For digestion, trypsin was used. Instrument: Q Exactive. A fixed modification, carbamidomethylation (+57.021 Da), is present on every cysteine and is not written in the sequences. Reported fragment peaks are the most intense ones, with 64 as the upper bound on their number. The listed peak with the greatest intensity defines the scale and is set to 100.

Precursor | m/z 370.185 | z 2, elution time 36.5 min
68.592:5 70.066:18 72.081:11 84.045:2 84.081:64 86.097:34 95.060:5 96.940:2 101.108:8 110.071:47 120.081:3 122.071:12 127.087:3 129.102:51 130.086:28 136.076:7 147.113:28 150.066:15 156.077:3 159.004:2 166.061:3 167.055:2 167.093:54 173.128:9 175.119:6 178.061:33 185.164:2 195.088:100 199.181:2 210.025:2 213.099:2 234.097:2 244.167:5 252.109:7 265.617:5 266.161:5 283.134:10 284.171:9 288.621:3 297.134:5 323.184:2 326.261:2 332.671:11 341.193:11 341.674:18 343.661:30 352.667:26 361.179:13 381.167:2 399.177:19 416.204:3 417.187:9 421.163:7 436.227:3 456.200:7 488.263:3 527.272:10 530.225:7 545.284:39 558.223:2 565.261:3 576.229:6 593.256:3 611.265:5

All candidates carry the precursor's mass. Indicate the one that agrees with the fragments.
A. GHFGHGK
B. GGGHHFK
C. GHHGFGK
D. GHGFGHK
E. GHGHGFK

Answer: D
Match counts for b and y ions: 8 for A, 4 for B, 6 for C, 12 for D and 8 for E.

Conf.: 0.99
Fragment assignments:
147.113: y1+
284.171: y2+
341.193: y3+
488.263: y4+
545.284: y5+
341.674: y6++
195.088: b2+
252.109: b3+
399.177: b4+
456.200: b5+
593.256: b6+
297.134: b6++
129.102: y1-H2O+
130.086: y1-NH3+
266.161: y2-H2O+
323.184: y3-H2O+
234.097: b3-H2O+
381.167: b4-H2O+
167.093: a2+
565.261: a6+
361.179: prec-H2O++
84.081: imm K-NH3
101.108: imm K
110.071: imm H
120.081: imm F